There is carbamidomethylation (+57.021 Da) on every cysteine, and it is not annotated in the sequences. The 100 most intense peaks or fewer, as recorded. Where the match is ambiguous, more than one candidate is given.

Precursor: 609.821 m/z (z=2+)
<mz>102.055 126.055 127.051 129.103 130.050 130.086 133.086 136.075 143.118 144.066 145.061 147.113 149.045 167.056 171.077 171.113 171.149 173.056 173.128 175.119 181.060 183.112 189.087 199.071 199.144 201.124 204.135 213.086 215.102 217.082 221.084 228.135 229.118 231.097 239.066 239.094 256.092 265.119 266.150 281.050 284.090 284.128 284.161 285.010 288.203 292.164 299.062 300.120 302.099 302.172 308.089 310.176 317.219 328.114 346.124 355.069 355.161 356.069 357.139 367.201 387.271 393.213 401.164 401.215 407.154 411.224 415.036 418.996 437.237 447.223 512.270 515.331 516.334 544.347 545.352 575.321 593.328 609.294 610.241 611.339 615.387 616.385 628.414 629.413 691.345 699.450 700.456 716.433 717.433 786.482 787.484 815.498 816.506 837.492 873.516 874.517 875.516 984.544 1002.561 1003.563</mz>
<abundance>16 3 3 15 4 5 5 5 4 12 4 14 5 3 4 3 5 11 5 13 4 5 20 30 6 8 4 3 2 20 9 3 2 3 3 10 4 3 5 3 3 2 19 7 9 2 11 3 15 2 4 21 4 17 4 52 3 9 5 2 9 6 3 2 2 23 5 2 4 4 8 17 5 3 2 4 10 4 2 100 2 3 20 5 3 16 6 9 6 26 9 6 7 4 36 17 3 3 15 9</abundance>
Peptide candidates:
- DTESSALQVLR	0.99
Modifications: none
Formula: C50H87N15O20
Theoretical neutral mass: 1217.6252 Da
Matched intensity: 36%
Precursor neutral mass: 1217.627 Da
Order taken from the database: D1-T2
Annotated peaks:
y1 175.119
y2 288.203
y3 387.271
y4 515.331
y5 628.414
y6 699.450
y7 786.482
y8 873.516
y9 1002.561
b2 217.082
b3 346.124
y9-H2O 984.544
b2-H2O 199.071
b3-H2O 328.114
a2 189.087
immonium E 102.055
y4 M+1 516.334
y5 M+1 629.413
y6 M+1 700.456
y7 M+1 787.484
y8 M+1 874.517
y8 M+2 875.516
y9 M+1 1003.563
Likely also present: GDEVVTAGGILGK (2+, m/z 608.33): y1 147.113, b2 173.056, y2 204.135, b3 302.099, y3 317.219, b4 401.164, y6 544.347, y7 615.387, y8 716.433, y9 815.498

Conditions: enzyme=trypsin. Spectra were acquired by HCD fragmentation; the instrument was Q Exactive HF.